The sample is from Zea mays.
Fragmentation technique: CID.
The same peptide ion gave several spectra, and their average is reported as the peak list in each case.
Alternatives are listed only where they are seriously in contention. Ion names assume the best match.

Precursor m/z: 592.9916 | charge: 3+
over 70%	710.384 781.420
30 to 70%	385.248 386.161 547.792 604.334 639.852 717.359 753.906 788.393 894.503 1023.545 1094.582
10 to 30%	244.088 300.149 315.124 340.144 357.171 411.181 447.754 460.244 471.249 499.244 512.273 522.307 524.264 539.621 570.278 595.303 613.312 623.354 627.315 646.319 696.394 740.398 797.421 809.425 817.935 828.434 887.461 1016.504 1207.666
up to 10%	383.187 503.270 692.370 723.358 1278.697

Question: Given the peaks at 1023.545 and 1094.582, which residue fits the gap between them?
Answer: The residue mass of alanine (A) is 71.037, which matches the gap of 71.037.

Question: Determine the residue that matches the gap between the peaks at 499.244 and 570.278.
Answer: The gap comes to 71.034. The residue that fits is alanine (A), residue mass 71.037.

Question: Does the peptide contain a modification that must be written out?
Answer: No, none to report.

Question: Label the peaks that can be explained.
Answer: 781.420 y7, 710.384 y6, 639.852 y12++, 894.503 y8, 547.792 y10++, 604.334 y11++, 1094.582 y10, 385.248 y3, 1023.545 y9, 753.906 y14++, 386.161 b4, 522.307 y4, 696.394 y13++, 623.354 y5, 300.149 internal-DIA, 809.425 y15-NH3++, 817.935 y15++, 512.273 y9++, 471.249 a5, 499.244 b5, 315.124 internal-AQD, 244.088 internal-QD, 570.278 b6, 447.754 y8++, 357.171 internal-QDI, 1207.666 y11, 503.270 y9-H2O++, 692.370 y6-H2O, 1278.697 y12

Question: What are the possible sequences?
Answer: {"AAQDIALAELASTHPIR": 0.99}

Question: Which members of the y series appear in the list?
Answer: y3, y4, y5, y6, y7, y8, y9, y10, y11, y12, y13, y14 and y15.

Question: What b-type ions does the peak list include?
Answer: b4, b5 and b6.

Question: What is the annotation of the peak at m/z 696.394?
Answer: Ion: y13++. m/z: 696.394. Corresponds to the last 13 residues (IALAELASTHPIR), charge 2+.